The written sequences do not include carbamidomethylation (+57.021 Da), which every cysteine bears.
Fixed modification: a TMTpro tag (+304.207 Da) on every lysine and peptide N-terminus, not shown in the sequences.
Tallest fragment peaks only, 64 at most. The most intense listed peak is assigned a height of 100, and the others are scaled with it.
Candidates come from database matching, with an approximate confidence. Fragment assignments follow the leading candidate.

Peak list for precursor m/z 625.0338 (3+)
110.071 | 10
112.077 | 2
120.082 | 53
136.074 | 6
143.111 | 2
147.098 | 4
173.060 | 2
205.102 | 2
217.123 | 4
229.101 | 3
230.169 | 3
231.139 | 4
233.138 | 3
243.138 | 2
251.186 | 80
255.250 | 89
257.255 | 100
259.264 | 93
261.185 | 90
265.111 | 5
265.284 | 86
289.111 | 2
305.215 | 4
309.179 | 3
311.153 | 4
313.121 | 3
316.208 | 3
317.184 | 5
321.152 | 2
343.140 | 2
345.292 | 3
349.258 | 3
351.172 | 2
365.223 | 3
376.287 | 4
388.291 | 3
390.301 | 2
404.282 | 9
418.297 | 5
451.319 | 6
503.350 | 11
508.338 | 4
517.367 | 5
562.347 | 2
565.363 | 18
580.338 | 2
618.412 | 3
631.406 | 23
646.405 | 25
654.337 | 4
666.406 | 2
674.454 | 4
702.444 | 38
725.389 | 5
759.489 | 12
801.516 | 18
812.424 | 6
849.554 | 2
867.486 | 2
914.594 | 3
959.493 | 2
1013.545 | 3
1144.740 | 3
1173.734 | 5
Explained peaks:
  451.32 y1 +K
  508.34 y2 +G
  565.36 y3 +G
  725.39 y4 +C
  812.42 y5 +S
  959.49 y6 +F
  404.28 b1 +V
  503.35 b2 +V
  631.41 b3 +Q
  702.44 b4 +A
  801.52 b5 +V
  914.59 b6 +I
  376.29 a1
  674.45 a4
  120.08 imm F
  305.22 cleaved tag
Proposed sequence: VVQAVIFSCGGK
Posterior probability: 99%
Alternative assignments: none
Modifications: only the fixed ones
Chemical formula: C72[13C]14H143N17[15N]4O22S
Monoisotopic mass: 1872.0788 Da
Error: +0.4 ppm
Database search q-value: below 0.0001
Residues the ladder does not order: none

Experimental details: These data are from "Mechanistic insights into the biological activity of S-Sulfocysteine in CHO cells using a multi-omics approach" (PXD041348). Sample from Cricetulus griseus. The sample: run type: fraction series; strain: CHO-K1 GS; material: cells; extract: tryptic peptides, high pH reversed-phase fraction; fraction: fraction 4. Digestion protease: trypsin. MS/MS acquired on timsTOF Pro.